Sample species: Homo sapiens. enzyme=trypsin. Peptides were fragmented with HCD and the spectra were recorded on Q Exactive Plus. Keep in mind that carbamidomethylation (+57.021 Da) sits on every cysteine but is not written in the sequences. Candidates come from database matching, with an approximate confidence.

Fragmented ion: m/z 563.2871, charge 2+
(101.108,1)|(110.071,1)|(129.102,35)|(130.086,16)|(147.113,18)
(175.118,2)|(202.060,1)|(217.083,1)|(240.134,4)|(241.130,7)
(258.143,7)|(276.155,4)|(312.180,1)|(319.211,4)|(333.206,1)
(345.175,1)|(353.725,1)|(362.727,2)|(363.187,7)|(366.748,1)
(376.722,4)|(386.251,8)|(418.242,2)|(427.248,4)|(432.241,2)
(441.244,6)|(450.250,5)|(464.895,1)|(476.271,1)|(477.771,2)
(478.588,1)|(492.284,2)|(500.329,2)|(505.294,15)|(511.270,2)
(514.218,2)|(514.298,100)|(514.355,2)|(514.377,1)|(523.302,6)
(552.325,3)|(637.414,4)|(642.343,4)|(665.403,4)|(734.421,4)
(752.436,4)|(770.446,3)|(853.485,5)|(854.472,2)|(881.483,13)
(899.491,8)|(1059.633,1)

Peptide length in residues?
Its length is 9 residues.

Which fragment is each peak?
147.113 is y1+ +K, 276.155 is y2+ +E, 363.187 is y3+ +S, 476.271 is y4+ +L, 386.251 is b3+ +TRK, 129.102 is y1-H2O+, 130.086 is y1-NH3+, 258.143 is y2-H2O+, 345.175 is y3-H2O+, 642.343 is y6-H3PO4+, 770.446 is y7-H3PO4+, 241.130 is b2-NH3+, 552.325 is b5-H3PO4+, 665.403 is b6-H3PO4+, 333.206 is b6-H3PO4++, 752.436 is b7-H3PO4+, 376.722 is b7-H3PO4++, 881.483 is b8-H3PO4+, 441.244 is b8-H3PO4++, 514.298 is prec-H3PO4++, 217.083 is internal SE, 101.108 is imm. K

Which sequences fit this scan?
TRKPS(ph)LSEK [99%]